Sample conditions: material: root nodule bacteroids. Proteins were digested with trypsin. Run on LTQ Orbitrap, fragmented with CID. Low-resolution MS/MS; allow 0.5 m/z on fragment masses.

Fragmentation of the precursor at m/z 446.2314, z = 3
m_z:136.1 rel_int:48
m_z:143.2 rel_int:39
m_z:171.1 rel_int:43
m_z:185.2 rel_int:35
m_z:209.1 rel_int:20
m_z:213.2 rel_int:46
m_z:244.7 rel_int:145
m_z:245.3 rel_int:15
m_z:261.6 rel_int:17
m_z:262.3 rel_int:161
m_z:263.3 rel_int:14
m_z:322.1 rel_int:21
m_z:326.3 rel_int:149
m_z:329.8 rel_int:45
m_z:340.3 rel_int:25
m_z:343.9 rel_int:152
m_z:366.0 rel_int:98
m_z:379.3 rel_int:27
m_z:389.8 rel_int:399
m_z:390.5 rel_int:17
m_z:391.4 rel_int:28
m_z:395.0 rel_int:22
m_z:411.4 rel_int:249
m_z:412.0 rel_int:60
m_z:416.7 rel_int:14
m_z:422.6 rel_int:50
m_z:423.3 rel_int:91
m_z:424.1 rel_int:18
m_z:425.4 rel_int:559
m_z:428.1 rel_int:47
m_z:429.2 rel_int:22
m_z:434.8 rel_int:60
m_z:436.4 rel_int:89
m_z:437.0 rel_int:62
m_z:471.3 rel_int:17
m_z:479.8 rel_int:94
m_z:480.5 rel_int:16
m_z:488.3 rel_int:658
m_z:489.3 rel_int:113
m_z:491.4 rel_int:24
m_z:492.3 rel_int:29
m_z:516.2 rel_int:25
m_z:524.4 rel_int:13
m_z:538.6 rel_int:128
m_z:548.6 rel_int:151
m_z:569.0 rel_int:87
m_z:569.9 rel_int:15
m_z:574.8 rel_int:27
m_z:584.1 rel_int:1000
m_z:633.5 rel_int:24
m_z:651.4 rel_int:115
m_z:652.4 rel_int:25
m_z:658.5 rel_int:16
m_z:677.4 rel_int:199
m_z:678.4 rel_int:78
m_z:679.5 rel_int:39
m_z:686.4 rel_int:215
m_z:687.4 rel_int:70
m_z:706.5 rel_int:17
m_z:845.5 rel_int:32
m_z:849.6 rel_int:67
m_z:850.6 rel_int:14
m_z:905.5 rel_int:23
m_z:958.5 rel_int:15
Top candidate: AVAHIGHYPESR
Match confidence: 50%
Competing matches: AVAHLGHYPESR, 50%
These differ only by I and L, which have the same mass.
Observed mass: 1335.672 Da
Interpreted peaks, assuming the first: 136.1: imm(Y), 143.2: a2+, 171.1: b2+, 244.7: y4++, 262.3: y2+, 326.3: y5++, 343.9: b7++, 366.0: y9+++, 379.3: b4+, 389.8: y10+++, 391.4: y3+, 423.3: y7++, 425.4: b8++, 479.8: y8++, 488.3: y4+, 489.3: y4+ iso1, 492.3: b5+, 538.6: b10++, 548.6: y9++, 584.1: y10++, 651.4: y5+, 652.4: y5+ iso1, 686.4: b7+, 687.4: b7+ iso1, 845.5: y7+, 849.6: b8+, 850.6: b8+ iso1